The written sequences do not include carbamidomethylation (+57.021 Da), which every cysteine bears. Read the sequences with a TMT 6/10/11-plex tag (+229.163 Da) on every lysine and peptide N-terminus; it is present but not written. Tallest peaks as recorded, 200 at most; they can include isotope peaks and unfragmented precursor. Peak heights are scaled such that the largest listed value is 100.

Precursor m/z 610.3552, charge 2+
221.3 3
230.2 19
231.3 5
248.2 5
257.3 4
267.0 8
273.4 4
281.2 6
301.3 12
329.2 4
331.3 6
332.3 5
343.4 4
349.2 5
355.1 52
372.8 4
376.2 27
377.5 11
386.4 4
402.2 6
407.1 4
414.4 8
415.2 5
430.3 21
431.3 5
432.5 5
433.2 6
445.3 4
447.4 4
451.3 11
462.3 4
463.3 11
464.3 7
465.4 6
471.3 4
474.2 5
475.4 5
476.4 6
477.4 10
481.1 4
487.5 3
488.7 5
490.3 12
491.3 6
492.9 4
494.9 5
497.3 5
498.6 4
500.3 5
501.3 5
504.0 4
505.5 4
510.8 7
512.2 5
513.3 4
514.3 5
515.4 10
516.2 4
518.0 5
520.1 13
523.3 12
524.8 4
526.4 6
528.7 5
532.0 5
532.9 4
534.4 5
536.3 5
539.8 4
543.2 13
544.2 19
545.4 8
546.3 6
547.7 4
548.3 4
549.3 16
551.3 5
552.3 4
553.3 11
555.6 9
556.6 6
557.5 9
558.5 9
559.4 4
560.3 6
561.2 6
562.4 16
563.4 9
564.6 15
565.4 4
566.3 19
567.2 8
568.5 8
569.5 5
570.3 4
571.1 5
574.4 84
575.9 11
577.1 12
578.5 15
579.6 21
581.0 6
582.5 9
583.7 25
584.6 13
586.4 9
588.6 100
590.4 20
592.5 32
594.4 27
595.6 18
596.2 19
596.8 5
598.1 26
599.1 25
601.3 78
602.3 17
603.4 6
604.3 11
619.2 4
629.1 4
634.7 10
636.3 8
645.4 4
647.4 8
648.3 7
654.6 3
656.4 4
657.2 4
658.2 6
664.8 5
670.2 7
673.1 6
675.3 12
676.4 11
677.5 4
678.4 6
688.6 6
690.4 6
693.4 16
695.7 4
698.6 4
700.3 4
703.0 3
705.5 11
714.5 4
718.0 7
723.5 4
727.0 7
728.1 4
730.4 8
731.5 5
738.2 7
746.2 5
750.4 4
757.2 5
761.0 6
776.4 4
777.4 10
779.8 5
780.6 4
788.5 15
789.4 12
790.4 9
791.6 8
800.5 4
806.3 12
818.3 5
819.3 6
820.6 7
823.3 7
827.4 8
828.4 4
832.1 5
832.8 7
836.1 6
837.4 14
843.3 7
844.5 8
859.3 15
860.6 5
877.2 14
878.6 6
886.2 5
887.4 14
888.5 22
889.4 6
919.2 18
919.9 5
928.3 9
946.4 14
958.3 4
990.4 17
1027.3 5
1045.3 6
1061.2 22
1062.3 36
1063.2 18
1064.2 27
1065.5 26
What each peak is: b(1) (301.3); b(2) (414.4); b(3)-H2O (497.3); b(3) (515.4); b(3) M+1 (516.2); precursor-H2O++ (601.3); b(4) (675.3); y(6) (705.5); b(5) (788.5); y(7) (806.3); b(7) (946.4)
Suggested sequence: ALTCLASVR, high, 90%
PTMs: only the fixed ones; Calculated monoisotopic mass: 1218.6957 Da; Intensity explained: 9%; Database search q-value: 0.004; Measured neutral mass: 1218.696 Da

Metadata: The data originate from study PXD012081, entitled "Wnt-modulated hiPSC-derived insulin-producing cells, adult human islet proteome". Derived from Homo sapiens. Sample conditions: run type: fraction series; material: hiPSC-derived pancreatic endocrine cells and adult pancreatic islets (mixed in TMT pool); extract: basic pH reversed-phase peptide fraction. Proteins were cut into peptides with trypsin. Instrument: Orbitrap Fusion, CID. Low-resolution MS/MS; allow 0.5 m/z on fragment masses.